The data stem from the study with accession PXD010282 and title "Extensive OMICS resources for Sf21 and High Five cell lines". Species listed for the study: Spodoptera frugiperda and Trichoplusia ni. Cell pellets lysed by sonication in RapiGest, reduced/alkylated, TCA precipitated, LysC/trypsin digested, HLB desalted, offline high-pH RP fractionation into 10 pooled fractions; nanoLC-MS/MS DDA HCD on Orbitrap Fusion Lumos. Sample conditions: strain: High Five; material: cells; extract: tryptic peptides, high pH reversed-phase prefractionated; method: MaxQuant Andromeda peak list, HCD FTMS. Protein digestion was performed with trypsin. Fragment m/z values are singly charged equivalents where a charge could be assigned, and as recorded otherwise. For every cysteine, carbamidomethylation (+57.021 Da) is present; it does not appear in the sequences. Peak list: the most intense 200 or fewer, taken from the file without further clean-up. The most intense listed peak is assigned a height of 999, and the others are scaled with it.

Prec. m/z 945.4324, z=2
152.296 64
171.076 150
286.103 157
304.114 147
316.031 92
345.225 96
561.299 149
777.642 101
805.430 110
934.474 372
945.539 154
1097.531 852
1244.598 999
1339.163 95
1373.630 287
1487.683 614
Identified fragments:
ion	m/z
b2-18	171.08
b3-18	286.10
b3	304.11
y3	345.23
y5	561.30
y7	805.43
y8	934.47
y9	1097.53
y10	1244.60
y11	1373.63
y12	1487.68
Peptide candidates:
  STDVNEFYEMLSEIGR, probability 0.99
Precursor mass error: -0.6 ppm
Share of listed intensity explained: 89%
Bonds covered: 9 of 15
Precursor neutral mass: 1888.850 Da
Residues the ladder does not order: S1-D3, M10-L11, S12-E13, I14-R16